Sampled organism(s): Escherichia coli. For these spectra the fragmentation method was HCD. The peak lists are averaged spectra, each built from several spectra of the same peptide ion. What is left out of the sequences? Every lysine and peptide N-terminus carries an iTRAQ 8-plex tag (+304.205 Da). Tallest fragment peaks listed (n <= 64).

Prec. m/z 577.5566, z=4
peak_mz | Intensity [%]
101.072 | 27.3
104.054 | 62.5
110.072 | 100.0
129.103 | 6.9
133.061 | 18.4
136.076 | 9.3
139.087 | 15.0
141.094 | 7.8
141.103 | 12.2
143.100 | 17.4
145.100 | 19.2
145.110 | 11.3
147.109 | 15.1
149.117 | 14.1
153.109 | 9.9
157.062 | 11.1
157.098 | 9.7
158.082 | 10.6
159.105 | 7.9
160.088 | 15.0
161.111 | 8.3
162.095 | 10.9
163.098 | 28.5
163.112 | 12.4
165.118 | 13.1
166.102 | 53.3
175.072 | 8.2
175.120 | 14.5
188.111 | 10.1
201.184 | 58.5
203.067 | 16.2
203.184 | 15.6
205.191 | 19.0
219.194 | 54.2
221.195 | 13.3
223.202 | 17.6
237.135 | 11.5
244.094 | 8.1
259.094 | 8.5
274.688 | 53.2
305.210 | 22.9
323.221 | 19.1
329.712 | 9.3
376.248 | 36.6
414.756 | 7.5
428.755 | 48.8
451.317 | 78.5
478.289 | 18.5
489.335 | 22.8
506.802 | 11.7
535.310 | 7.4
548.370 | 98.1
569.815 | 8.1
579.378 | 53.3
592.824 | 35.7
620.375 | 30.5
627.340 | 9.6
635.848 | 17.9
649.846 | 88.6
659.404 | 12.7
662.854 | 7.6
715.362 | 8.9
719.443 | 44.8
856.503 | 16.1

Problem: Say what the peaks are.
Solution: Imm-Q = 101.072; Imm-M = 104.054; Imm-H = 110.072; internal VG-28 = 129.103; internal VG = 157.098; internal SD-28 = 175.072; internal SD = 203.067; internal VH = 237.135; internal DQ = 244.094; y(2)^2 = 274.688; tag ion = 305.210; b(1) = 376.248; b(5)^2 = 428.755; y(1) = 451.317; b(6)^2 = 478.289; b(2) = 489.335; b(7)^2 = 506.802; b(8)^2 = 535.310; y(2) = 548.370; b(9)^2 = 592.824; b(3) = 620.375; b(10)^2 = 649.846; y(3)-17 = 659.404; b(11)^2 = 715.362; b(4) = 719.443; b(5) = 856.503

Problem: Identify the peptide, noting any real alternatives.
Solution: ALMVHVGGDNMSDQPK
Est. probability: 0.99

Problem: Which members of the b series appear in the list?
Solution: b1, b2, b3, b4, b5, b6, b7, b8, b9, b10 and b11.

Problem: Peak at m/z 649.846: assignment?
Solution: For m/z 649.846, the assignment is b(10)^2: the first 10 residues (ALMVHVGGDN), charge 2+.

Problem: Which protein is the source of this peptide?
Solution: Superoxide dismutase [Cu-Zn] (sodC, P0AGD1), residues 143 to 158.